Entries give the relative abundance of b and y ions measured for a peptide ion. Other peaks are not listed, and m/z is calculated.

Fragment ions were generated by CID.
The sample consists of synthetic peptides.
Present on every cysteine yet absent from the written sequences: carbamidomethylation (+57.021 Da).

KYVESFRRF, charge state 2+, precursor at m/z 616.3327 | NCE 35
260.642	1	b4++
292.166	73	b2
304.158	13	b5++
313.182	24	y4++
322.187	139	y2
356.698	94	y5++
391.234	87	b3
421.219	29	y6++
455.743	31	b7++
470.754	156	y7++
478.288	163	y3
520.277	332	b4
533.793	999	b8++
552.285	429	y8++
607.309	518	b5
625.357	37	y4
712.389	358	y5
754.377	32	b6
841.432	66	y6
910.478	227	b7
940.500	72	y7
1066.579	3	b8
1103.563	17	y8

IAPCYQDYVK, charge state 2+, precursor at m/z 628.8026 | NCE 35
185.128	4	b2
246.181	1	y2
282.181	1	b3
408.200	1	y6++
409.245	8	y3
442.212	1	b4
488.216	1	y7++
524.271	3	y4
536.742	999	y8++
572.261	12	y9++
605.275	2	b5
652.330	3	y5
733.334	2	b6
815.393	5	y6
848.361	3	b7
975.424	4	y7
1011.424	1	b8
1072.477	66	y8
1110.492	3	b9
1143.514	1	y9

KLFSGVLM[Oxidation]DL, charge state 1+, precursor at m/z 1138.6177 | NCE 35
389.255	37	b3
394.164	49	y3
476.287	116	b4
507.248	111	y4
533.308	39	b5
606.317	14	y5
632.377	686	b6
663.338	66	y6
745.461	879	b7
750.370	195	y7
892.496	430	b8
897.439	274	y8
1007.523	999	b9
1010.523	167	y9

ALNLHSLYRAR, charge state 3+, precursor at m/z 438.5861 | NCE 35
175.119	6	y1
185.128	41	b2
246.156	2	y2
275.161	1	b5++
283.164	4	y4++
299.171	29	b3
339.706	12	y5++
375.219	2	b7++
383.222	60	y6++
402.257	3	y3
412.255	13	b4
451.751	136	y7++
456.751	1	b8++
508.293	106	y8++
534.801	4	b9++
549.314	11	b5
565.315	999	y9++
565.320	999	y4
570.320	8	b10++
621.857	29	y10++
636.346	2	b6
678.405	1	y5
749.430	1	b7
765.437	2	y6
902.495	1	y7
912.494	1	b8
1068.595	1	b9

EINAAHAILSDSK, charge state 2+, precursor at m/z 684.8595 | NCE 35
234.145	412	y2
243.134	20	b2
349.172	64	y3
354.177	4	b7++
357.177	74	b3
367.208	5	y7++
428.214	67	b4
436.204	366	y4
467.261	5	b9++
471.256	67	y9++
499.251	77	b5
506.775	47	y10++
549.288	358	y5
563.796	853	y11++
611.807	21	b12++
620.338	257	y12++
636.310	220	b6
662.372	304	y6
707.347	178	b7
733.409	547	y7
820.431	293	b8
870.468	999	y8
933.515	282	b9
941.505	542	y9
1012.542	225	y10
1020.547	59	b10
1126.585	269	y11
1135.574	671	b11
1222.606	87	b12
1239.669	3	y12

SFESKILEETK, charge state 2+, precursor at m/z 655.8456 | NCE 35
235.108	236	b2
248.160	390	y2
290.142	1	b5++
310.169	8	y5++
364.150	123	b3
377.203	223	y3
403.226	2	b7++
430.758	27	y7++
451.182	111	b4
474.274	146	y8++
506.246	342	y4
532.269	6	b9++
538.795	309	y9++
579.277	119	b5
612.330	201	y10++
619.330	740	y5
692.361	313	b6
732.414	999	y6
805.445	249	b7
860.509	339	y7
934.488	340	b8
947.541	920	y8
1063.531	462	b9
1076.583	486	y9
1164.578	116	b10
1223.652	3	y10

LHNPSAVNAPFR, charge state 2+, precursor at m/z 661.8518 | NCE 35
251.150	439	b2
322.187	8	y2
352.198	6	y6++
360.195	1	b7++
365.193	284	b3
417.217	5	b8++
419.240	45	y3
431.233	4	y8++
462.246	7	b4
479.759	25	y9++
490.277	42	y4
501.262	9	b10++
536.780	80	y10++
549.278	28	b5
574.796	8	b11++
604.320	67	y5
605.310	186	y11++
620.315	42	b6
703.389	56	y6
719.383	35	b7
774.426	33	y7
833.426	15	b8
861.458	40	y8
904.464	33	b9
958.510	999	y9
1001.516	6	b10
1072.553	764	y10
1148.585	7	b11

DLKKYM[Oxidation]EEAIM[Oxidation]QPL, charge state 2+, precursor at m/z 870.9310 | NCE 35
357.213	75	y3
485.308	34	b4
504.249	141	y4
527.250	12	b8++
617.333	53	y5
619.310	17	b10++
648.372	82	b5
688.370	80	y6
692.828	108	y11++
756.857	999	b12++
756.875	999	y12++
795.407	135	b6
805.384	128	b13++
813.417	352	y13++
817.412	78	y7
924.450	109	b7
946.455	43	y8
1053.492	209	b8
1093.490	41	y9
1124.529	221	b9
1237.613	504	b10
1256.554	62	y10
1384.649	400	y11
1512.707	371	b12
1512.744	371	y12

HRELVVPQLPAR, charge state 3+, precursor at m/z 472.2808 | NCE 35
147.587	2	b2++
172.108	1	y3++
175.119	6	y1
212.109	2	b3++
228.650	4	y4++
246.156	4	y2
268.651	13	b4++
292.679	1	y5++
294.167	3	b2
318.185	134	b5++
341.206	999	y6++
343.209	113	y3
367.719	655	b6++
390.740	72	y7++
416.245	51	b7++
423.210	5	b3
456.293	102	y4
480.275	40	b8++
496.816	1	y9++
536.294	13	b4
536.817	58	b9++
561.338	3	y10++
584.352	60	y5
585.343	18	b10++
620.862	6	b11++
635.362	142	b5
639.388	2	y11++
681.404	430	y6
734.431	482	b6
780.473	16	y7
879.541	2	y8
959.542	3	b8
1072.626	1	b9